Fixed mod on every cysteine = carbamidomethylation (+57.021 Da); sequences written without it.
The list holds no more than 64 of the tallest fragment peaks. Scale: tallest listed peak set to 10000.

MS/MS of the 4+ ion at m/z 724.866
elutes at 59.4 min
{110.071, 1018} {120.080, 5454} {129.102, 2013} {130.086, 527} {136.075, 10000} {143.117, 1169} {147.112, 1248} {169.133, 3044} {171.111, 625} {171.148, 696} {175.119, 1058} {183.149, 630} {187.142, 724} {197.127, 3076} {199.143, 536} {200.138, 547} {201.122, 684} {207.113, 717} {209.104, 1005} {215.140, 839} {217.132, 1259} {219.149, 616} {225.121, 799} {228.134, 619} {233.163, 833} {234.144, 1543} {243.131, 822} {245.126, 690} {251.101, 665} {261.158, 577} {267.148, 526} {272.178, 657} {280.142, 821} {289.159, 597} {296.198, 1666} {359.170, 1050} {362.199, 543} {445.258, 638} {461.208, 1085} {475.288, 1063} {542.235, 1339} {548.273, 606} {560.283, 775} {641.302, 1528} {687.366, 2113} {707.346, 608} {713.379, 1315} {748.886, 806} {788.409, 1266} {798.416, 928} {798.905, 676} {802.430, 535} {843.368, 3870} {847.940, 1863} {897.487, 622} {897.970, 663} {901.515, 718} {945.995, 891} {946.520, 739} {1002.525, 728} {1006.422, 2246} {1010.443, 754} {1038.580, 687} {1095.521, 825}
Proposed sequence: AHAFDVSDYPVVVTLEDHLTPDLQSK
Estimated probability: 0.99
Alternatives: none close
Modifications: none; Calculated monoisotopic mass: 2895.4291 Da; Matched intensity: 69%; Bonds covered: 17 of 25; Measured neutral mass: 2895.435 Da; Order not shown by the fragments: A1-H2, F4-D5, S7-D8, T14-H18, P21-D22
Ion assignments: 136.08: imm(Y), 120.08: imm(F), 843.37: b8, 197.13: int. PV, 169.13: int. PV-CO, 1006.42: b9, 687.37: y6, 129.10: y1-H2O, 847.94: y15^2+, 296.20: int. PVV, 234.14: y2, 641.30: b6, 542.24: b5, 788.41: y7, 147.11: y1, 475.29: y4, 110.07: imm(H), 209.10: b2, 798.42: y14^2+, 946.00: y17^2+, 215.14: int. TL, 280.14: b3, 748.89: y13^2+, 187.14: int. TL-CO, 901.52: y8, 171.15: int. VV-CO, 201.12: int. VT, 798.91: b15-H2O^2+, 897.49: y16^2+, 362.20: y3, 199.14: int. VV, 130.09: y1-NH3

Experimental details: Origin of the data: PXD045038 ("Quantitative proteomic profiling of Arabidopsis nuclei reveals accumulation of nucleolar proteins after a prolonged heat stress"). The sample analysed here came from Arabidopsis thaliana. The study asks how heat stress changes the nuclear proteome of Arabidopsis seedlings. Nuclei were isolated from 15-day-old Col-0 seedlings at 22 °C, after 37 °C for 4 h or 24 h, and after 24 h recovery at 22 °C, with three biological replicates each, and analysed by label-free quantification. Recorded for this sample: strain: Col-0; material: seedling nuclei; time: 15-day-old seedlings; medium: MS medium with 1% sucrose; extract: nuclear protein extract. Digestion: trypsin. Acquisition was done on Q Exactive Plus.